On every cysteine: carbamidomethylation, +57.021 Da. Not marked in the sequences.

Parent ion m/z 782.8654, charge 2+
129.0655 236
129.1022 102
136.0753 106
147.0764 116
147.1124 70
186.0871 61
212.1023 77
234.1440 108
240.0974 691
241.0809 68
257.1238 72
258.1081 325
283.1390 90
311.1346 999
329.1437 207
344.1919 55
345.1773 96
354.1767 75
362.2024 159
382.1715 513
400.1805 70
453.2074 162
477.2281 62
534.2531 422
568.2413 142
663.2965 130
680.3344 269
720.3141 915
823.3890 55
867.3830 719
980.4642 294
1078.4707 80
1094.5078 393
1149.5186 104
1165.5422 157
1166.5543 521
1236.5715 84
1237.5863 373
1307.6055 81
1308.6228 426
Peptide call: EQAAANLFGEGDQSK
Assignment confidence: 99%
Elemental formula: C65H101N19O26
Matched intensity: 77%
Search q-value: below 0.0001
Observed mass: 1563.716 Da
Annotated peaks: y1 at 147.1124, y2 at 234.1440, y3 at 362.2024, y4 at 477.2281, y5 at 534.2531, y6 at 663.2965, y7 at 720.3141, y8 at 867.3830, y9 at 980.4642, y10 at 1094.5078, y11 at 1165.5422, y12 at 1236.5715, y13 at 1307.6055, b2 at 258.1081, b3 at 329.1437, b4 at 400.1805, y1-H2O at 129.1022, y3-H2O at 344.1919, y3-NH3 at 345.1773, b2-H2O at 240.0974, b2-NH3 at 241.0809, b3-H2O at 311.1346, b4-H2O at 382.1715, b5-H2O at 453.2074, b6-NH3 at 568.2413, b7-H2O at 680.3344, int(AN) at 186.0871, int(AAN) at 257.1238

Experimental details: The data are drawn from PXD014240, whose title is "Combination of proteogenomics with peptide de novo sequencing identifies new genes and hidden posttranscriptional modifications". Taxon: Sordaria macrospora. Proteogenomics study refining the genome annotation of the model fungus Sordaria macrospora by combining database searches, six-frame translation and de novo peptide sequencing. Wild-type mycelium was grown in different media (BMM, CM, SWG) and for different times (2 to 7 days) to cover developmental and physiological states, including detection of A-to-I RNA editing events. The sample: strain: R19027 (wild type); genotype: wild type; genome: PRJNA391581; material: mycelium; time: 7 days; medium: BMM liquid medium; method: trypsin digestion, pH 8. The digestion used trypsin.